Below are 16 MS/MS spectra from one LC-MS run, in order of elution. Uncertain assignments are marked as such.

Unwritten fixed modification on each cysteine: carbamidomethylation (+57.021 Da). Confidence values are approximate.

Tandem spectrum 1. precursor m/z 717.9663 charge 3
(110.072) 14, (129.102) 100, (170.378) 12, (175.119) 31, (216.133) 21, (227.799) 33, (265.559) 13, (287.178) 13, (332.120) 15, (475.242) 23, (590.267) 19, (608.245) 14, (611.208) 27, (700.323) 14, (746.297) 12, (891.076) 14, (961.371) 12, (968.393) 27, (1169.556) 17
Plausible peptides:
1) SKADEEGDENQDDKDYHR isolated at M+1: good, 90%
Peak assignments: 175.119 y1+, 475.242 y3+, 590.267 y4+, 746.297 y12++, 968.393 y16++, 216.133 b2+, 961.371 b9+, 110.072 imm(H)

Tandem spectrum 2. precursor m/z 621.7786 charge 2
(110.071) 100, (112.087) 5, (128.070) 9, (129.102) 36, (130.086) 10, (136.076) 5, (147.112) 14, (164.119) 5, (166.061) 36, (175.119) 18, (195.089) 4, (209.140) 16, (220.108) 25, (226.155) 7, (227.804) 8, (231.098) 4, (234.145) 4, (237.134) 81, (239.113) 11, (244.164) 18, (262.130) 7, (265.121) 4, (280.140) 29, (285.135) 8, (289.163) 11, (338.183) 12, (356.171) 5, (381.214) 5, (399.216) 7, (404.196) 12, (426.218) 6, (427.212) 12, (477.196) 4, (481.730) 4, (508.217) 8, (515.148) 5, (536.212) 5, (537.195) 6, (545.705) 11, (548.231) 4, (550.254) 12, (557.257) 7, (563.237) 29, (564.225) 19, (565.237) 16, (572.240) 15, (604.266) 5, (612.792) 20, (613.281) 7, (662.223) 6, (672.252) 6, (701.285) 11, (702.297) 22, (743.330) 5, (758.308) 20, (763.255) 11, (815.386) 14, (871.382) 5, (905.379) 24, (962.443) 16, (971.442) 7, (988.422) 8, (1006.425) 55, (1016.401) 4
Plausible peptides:
1) VHTFGHCCPK: firm, 99%
Peak assignments: 147.112 y1+, 244.164 y2+, 404.196 y3+, 564.225 y4+, 701.285 y5+, 758.308 y6+, 905.379 y7+, 1006.425 y8+, 572.240 y9++, 237.134 b2+, 338.183 b3+, 129.102 y1-H2O+, 130.086 y1-NH3+, 226.155 y2-H2O+, 988.422 y8-H2O+, 563.237 y9-H2O++, 209.140 a2+, 195.089 internal-GH, 239.113 internal-HT, 515.148 internal-GHCC, 110.071 imm(H)

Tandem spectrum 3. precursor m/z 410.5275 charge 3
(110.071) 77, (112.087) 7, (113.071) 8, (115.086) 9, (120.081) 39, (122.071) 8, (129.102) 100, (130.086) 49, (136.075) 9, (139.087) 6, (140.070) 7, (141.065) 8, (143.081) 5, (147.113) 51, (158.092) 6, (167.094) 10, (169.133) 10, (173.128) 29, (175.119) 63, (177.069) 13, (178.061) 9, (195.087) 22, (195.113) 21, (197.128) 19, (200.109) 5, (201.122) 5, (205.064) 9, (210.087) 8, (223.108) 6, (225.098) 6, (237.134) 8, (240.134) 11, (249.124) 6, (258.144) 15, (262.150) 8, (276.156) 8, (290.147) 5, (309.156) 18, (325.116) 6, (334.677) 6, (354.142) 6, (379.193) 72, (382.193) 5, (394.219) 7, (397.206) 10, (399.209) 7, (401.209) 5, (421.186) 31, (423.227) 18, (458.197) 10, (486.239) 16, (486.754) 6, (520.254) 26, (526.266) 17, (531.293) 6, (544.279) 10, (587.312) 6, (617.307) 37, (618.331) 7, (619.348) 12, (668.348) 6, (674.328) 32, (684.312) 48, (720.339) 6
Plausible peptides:
1) GHLSDSFSHSR: fair, 75%
Peak assignments: 175.119 y1+, 262.150 y2+, 399.209 y3+, 200.109 y3++, 486.239 y4+, 720.339 y6+, 195.087 b2+, 158.092 y1-NH3+, 167.094 a2+, 110.071 imm(H), 112.087 imm(R-NH3), 120.081 imm(F)

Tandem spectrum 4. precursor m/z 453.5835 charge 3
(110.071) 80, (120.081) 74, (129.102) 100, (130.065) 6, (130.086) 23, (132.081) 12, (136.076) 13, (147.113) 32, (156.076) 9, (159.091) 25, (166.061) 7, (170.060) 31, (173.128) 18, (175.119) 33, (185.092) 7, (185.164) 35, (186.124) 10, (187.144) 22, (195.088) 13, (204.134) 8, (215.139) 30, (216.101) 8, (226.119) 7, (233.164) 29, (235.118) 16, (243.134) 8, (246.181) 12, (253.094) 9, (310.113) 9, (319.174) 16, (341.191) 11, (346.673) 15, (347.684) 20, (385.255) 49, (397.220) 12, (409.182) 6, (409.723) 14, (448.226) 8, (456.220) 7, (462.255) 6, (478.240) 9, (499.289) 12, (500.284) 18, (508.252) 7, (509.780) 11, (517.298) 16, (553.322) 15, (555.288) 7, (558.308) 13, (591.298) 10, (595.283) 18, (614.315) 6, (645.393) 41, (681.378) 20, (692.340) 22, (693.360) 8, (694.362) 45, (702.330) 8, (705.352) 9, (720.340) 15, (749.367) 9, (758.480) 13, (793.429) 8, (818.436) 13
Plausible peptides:
1) LEPSLHQHQLR isolated at M+1: good, 90%
Peak assignments: 175.119 y1+, 553.322 y4+, 681.378 y5+, 341.191 y5++, 818.436 y6+, 409.723 y6++, 509.780 y8++, 558.308 y9++, 243.134 b2+, 614.315 y10-NH3++, 215.139 a2+, 110.071 imm(H)

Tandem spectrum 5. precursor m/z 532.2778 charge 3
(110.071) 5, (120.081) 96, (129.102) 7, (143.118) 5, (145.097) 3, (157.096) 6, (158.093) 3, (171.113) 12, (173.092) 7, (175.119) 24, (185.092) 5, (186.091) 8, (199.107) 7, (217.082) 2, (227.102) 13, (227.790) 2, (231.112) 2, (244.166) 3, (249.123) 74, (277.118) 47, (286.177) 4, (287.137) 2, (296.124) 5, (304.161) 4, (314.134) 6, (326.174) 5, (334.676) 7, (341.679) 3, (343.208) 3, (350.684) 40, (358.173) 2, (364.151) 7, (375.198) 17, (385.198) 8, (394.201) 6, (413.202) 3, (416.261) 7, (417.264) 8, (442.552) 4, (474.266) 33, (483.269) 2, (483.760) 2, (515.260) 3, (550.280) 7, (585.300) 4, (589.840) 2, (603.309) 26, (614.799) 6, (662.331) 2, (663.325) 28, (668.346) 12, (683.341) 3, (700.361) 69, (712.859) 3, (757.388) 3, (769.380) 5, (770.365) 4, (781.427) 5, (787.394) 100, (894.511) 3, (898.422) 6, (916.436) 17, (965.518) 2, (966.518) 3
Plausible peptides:
1) VAVPEAAEERAEPAR: good, 90%
Peak assignments: 175.119 y1+, 343.208 y3+, 550.280 y10++, 614.799 y11++, 663.325 y12++, 442.552 y12+++, 712.859 y13++, 171.113 b2+, 158.093 y1-NH3+, 143.118 a2+

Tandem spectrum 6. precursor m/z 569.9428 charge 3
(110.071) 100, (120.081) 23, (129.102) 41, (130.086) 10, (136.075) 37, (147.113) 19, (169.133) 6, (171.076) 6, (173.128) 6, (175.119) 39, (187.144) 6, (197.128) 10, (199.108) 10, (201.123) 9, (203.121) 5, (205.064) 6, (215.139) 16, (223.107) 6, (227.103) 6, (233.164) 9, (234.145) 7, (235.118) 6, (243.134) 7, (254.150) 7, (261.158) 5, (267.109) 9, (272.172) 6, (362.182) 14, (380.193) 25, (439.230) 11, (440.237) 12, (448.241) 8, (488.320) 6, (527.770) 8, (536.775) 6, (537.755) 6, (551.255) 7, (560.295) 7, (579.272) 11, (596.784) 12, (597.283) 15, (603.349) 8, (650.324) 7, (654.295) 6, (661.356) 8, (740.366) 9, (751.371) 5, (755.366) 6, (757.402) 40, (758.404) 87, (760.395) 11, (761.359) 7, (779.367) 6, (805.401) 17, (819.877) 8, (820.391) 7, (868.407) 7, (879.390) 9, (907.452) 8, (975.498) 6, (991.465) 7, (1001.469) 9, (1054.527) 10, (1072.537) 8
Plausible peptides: unidentified

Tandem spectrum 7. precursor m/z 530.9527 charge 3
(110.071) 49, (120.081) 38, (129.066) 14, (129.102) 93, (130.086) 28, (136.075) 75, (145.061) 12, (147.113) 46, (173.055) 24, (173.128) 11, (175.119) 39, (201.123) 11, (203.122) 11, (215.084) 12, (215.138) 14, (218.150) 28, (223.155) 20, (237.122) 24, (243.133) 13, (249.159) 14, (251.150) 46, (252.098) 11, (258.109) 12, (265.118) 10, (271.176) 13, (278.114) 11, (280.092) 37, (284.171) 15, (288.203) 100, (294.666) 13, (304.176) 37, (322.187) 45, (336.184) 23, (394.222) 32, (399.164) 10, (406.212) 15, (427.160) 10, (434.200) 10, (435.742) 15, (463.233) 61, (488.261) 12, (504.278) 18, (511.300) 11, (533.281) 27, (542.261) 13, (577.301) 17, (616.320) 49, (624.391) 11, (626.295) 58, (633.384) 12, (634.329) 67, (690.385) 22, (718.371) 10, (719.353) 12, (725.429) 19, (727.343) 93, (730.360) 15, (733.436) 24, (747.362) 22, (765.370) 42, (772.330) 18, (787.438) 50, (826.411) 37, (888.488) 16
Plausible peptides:
1) IVCRSSTPIEMAVK: good, 85%
Peak assignments: 147.113 y1+, 577.301 y5+, 690.385 y6+, 787.438 y7+, 394.222 y7++, 888.488 y8+, 488.261 y9++, 616.320 b5+, 129.102 y1-H2O+, 130.086 y1-NH3+, 435.742 y8-H2O++

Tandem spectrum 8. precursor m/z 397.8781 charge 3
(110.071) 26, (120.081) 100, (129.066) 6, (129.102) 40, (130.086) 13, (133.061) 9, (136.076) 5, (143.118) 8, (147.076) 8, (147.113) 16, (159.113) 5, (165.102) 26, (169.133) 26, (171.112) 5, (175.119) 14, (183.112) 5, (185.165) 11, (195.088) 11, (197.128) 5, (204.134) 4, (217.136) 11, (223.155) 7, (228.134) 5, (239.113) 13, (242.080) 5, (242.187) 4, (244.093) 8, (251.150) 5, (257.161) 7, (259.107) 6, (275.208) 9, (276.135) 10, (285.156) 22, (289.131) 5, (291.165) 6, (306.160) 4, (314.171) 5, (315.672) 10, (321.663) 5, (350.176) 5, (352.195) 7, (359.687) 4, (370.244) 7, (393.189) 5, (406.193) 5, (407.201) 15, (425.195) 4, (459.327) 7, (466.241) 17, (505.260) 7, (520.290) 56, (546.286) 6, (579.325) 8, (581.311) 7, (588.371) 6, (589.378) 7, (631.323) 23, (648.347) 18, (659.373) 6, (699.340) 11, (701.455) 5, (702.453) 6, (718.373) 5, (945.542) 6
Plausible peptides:
1) SSSVLHGMVFK: tentative, 60%
Peak assignments: 147.113 y1+, 197.128 y3++, 581.311 y5+, 718.373 y6+, 359.687 y6++, 306.160 b6++, 129.102 y1-H2O+, 130.086 y1-NH3+, 244.093 b3-H2O+, 147.076 a2+, 425.195 internal-HGMV, 110.071 imm(H), 120.081 imm(F)

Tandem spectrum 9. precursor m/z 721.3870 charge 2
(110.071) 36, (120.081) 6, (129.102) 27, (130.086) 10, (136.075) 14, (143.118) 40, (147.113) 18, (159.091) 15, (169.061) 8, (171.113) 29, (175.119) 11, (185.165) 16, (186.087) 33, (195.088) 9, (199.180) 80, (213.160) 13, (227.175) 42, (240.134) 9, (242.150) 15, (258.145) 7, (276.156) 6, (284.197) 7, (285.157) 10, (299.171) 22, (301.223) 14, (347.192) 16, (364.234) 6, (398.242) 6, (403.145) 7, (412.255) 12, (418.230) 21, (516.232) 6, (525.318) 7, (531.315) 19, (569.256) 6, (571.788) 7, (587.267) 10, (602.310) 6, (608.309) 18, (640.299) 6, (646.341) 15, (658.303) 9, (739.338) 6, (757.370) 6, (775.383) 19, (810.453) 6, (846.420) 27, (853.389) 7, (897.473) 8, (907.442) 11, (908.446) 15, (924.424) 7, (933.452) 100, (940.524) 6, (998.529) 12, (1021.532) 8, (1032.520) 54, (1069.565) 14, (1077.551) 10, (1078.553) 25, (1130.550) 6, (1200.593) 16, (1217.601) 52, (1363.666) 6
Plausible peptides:
1) ILHGLGFTPAMQ(+0.98)R: speculative, 30%
Peak assignments: 175.119 y1+, 908.446 y8+, 1021.532 y9+, 1078.553 y10+, 608.309 y11++, 227.175 b2+, 364.234 b3+, 199.180 a2+, 110.071 imm(H), 120.081 imm(F)

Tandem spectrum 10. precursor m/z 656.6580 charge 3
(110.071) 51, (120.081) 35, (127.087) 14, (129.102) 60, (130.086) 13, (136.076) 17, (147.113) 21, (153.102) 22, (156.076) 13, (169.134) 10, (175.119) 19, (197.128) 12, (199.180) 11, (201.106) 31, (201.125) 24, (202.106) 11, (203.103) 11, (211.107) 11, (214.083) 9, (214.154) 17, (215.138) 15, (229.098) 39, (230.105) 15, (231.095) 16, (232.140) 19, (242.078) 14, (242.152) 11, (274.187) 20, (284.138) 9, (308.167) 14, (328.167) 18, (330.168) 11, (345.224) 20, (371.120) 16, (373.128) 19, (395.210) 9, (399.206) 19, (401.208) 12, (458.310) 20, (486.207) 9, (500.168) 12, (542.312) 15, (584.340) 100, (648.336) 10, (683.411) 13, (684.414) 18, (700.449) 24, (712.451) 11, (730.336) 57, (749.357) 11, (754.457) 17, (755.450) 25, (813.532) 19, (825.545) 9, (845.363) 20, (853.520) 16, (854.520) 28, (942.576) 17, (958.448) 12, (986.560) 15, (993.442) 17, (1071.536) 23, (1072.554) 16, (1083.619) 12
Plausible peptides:
1) LN(-17.03)GNPHTEFLLNTYHSK: speculative, 25%
2) LNGN(-17.03)PHTEFLLNTYHSK: speculative, 10%
Peak assignments for the leading candidate: 147.113 y1+, 749.357 y6+, 211.107 b2+, 993.442 b9+, 129.102 y1-H2O+, 130.086 y1-NH3+, 110.071 imm(H), 120.081 imm(F), 136.076 imm(Y)

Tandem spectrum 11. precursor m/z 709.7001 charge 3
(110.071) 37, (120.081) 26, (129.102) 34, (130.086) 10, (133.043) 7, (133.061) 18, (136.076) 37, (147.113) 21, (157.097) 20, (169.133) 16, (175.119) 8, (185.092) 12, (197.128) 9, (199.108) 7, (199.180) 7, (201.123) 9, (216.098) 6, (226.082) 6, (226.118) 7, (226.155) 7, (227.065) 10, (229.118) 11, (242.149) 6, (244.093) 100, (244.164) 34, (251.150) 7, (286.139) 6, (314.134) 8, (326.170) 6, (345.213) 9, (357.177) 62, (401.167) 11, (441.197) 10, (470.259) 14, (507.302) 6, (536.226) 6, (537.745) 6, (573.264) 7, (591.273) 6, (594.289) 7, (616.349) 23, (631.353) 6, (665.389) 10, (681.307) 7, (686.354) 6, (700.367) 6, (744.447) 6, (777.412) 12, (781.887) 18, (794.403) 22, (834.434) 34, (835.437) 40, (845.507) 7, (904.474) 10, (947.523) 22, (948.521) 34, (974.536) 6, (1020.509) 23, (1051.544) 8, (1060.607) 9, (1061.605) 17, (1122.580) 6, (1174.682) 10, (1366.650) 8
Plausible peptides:
1) WHAQSALLQAPEYSLGQAR isolated at M+1: tentative, 60%
2) NGPEFEARIRQNEINNPK isolated at M+1: speculative, 10%
Peak assignments for the leading candidate: 175.119 y1+, 631.353 y6+, 1020.509 y9+, 681.307 b6+, 110.071 imm(H), 136.076 imm(Y)

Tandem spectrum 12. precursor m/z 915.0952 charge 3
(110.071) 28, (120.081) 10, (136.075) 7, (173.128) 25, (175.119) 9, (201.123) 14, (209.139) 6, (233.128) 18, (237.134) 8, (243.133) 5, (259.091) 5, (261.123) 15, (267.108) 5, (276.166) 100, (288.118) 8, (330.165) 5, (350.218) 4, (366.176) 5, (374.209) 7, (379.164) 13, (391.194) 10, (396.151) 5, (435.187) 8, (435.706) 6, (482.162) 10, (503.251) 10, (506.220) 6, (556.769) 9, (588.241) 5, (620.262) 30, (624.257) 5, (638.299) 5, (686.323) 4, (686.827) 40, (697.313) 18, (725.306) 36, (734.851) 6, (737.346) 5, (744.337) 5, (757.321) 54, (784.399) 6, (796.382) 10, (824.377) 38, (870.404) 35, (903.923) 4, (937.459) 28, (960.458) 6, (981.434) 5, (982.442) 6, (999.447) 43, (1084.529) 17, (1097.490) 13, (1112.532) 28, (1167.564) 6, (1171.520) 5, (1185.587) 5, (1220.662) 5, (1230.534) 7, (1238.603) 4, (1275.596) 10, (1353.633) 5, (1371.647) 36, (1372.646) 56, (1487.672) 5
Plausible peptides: unidentified

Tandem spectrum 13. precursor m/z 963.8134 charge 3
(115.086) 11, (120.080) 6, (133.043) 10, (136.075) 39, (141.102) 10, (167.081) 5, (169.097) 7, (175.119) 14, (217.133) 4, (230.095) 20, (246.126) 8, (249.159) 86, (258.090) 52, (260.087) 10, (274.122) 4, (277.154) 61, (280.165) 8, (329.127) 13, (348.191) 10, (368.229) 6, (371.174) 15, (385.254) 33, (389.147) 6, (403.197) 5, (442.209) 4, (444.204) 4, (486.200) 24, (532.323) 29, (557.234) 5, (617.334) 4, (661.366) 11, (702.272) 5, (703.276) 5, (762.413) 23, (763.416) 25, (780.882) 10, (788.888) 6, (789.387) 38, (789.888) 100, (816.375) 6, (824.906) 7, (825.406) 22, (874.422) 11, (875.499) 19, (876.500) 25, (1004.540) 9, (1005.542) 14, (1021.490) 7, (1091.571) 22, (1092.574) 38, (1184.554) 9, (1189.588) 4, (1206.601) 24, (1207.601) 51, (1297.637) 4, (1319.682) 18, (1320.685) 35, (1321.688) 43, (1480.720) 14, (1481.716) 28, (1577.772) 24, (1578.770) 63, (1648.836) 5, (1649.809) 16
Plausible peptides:
1) YLYVLANLCEAPYPIDRIEMAMDK isolated at M+1: tentative, 55%
Peak assignments: 1481.716 y12+, 1578.770 y13+, 789.888 y13++, 1649.809 y14+, 825.406 y14++, 277.154 b2+, 780.882 y13-H2O++, 1297.637 y22-H2O++, 249.159 a2+, 133.043 imm(C(cam)), 136.075 imm(Y)

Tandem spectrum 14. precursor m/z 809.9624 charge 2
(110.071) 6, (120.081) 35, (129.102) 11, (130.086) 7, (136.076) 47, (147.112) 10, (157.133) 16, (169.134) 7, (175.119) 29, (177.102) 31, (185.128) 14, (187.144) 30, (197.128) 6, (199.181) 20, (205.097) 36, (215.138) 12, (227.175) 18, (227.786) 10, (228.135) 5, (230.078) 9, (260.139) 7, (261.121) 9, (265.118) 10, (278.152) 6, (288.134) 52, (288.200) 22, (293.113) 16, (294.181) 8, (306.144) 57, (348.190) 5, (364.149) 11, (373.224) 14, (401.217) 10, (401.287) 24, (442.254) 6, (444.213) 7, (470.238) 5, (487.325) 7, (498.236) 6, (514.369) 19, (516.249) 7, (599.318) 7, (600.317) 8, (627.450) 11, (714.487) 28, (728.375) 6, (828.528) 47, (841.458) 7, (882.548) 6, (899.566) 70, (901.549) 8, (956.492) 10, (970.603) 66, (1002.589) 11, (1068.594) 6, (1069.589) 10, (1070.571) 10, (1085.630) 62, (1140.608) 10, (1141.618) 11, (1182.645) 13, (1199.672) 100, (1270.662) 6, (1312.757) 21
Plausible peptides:
1) ILANGFTDTVVNILK isolated at M+1: tentative, 45%
2) ILAN(+0.98)GFTDTVVNILK: speculative, 25%
Peak assignments for the leading candidate: 147.112 y1+, 487.325 y4+, 901.549 y8+, 1002.589 y9+, 227.175 b2+, 129.102 y1-H2O+, 130.086 y1-NH3+, 599.318 b6-NH3+, 199.181 a2+, 120.081 imm(F), 600.317 b6-NH3+ iso1

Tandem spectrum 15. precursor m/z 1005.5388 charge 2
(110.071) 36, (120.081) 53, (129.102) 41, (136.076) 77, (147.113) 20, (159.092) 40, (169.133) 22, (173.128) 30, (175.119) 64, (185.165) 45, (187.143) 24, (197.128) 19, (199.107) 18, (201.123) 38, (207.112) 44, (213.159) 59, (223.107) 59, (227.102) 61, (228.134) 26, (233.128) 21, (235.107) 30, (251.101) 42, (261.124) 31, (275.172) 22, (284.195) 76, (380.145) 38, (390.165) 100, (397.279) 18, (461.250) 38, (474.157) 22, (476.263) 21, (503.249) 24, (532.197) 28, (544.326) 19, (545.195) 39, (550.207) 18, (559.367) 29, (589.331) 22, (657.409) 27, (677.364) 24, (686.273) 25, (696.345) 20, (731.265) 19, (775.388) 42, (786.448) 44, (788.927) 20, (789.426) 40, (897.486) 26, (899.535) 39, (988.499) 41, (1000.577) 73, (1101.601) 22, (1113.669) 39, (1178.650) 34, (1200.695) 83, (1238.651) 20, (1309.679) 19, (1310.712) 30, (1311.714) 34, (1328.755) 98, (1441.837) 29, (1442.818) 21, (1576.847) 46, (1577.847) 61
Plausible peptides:
1) SYESTIQSLTLELQQLR isolated at M+1: good, 90%
Peak assignments: 175.119 y1+, 544.326 y4+, 657.409 y5+, 786.448 y6+, 899.535 y7+, 1000.577 y8+, 1113.669 y9+, 1200.695 y10+, 1328.755 y11+, 1441.837 y12+, 251.101 b2+, 380.145 b3+, 1311.714 y11-NH3+, 223.107 a2+, 136.076 imm(Y)

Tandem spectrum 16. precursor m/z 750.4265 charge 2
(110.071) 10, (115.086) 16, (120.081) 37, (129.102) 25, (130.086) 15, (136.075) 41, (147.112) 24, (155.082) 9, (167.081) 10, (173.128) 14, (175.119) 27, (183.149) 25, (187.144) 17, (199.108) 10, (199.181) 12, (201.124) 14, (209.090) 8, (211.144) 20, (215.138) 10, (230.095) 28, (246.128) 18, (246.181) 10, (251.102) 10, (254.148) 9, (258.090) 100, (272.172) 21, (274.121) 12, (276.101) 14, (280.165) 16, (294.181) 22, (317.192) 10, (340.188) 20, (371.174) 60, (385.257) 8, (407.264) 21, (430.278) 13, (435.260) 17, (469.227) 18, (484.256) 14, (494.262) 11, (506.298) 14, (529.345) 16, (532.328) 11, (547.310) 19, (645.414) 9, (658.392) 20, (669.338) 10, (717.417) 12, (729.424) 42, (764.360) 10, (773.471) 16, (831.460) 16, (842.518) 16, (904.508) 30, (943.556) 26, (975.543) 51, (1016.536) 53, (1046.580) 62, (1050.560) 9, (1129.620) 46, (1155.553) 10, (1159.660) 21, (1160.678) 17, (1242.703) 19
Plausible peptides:
1) EPLLAAMQIFLPR isolated at M+1: firm, 99%
Peak assignments: 175.119 y1+, 272.172 y2+, 385.257 y3+, 532.328 y4+, 645.414 y5+, 773.471 y6+, 904.508 y7+, 975.543 y8+, 1046.580 y9+, 1159.660 y10+, 340.188 b3+, 209.090 b2-H2O+, 435.260 b4-H2O+, 506.298 b5-H2O+, 199.108 a2+, 274.121 internal-AAM, 120.081 imm(F)

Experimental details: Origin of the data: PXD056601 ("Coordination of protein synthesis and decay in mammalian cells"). Source species: Mus musculus. The sample was digested using trypsin. Acquisition: HCD on Orbitrap Exploris 480.